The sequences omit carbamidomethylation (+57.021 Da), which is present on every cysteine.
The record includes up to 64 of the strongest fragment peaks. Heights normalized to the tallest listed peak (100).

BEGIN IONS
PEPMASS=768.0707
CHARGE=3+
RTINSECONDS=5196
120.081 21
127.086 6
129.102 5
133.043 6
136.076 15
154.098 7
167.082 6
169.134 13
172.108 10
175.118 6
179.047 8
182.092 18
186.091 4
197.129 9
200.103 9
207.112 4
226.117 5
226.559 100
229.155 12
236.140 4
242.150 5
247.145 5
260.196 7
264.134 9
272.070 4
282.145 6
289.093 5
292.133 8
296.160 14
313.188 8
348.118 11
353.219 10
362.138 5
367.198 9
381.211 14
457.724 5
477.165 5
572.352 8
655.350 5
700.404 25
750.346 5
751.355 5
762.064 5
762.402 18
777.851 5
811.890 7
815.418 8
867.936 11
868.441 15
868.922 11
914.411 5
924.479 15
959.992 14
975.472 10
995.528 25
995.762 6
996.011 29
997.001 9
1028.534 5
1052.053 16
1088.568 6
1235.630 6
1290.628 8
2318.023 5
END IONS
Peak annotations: 175.118 (y1 +R), 572.352 (y5), 700.404 (y6 +Q), 975.472 (y8 +CN(+0.98)), 1088.568 (y9 +I), 1235.630 (y10 +F), 867.936 (y14^2), 924.479 (y15^2 +L), 959.992 (y16^2 +A), 995.528 (y17^2 +A), 1052.053 (y18^2 +I), 200.103 (b2 +QA), 313.188 (b3 +I), 182.092 (b2-H2O), 296.160 (b3-NH3), 367.198 (b4-NH3), 172.108 (a2), 762.064 (p-H2O^3), 762.402 (p-NH3^3), 120.081 (Imm-F), 133.043 (Imm-C(cam)), 868.441 (y14^2 13C)
Proposed sequence: QAIAALIDRDFICN(+0.98)QVLQGR (95%)
Mods: deamidation on N14
Calculated mass: 2301.1900 Da
Backbone bonds with an ion: 11 of 19
Source protein: ABC transporter substrate-binding protein (CBS1_04840, A0ABX5QRL8)
Measured neutral mass: 2301.190 Da
Stretches of unproven order: Q1-A2, I7-D10, C13-N14, V16-G19

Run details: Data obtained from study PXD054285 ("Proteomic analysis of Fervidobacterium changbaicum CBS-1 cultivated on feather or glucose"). Sample from Fervidobacterium changbaicum. Recorded for this sample: strain: CBS-1; genome: CP026721. Proteolysis was carried out with trypsin. Data were collected on Orbitrap Exploris 480.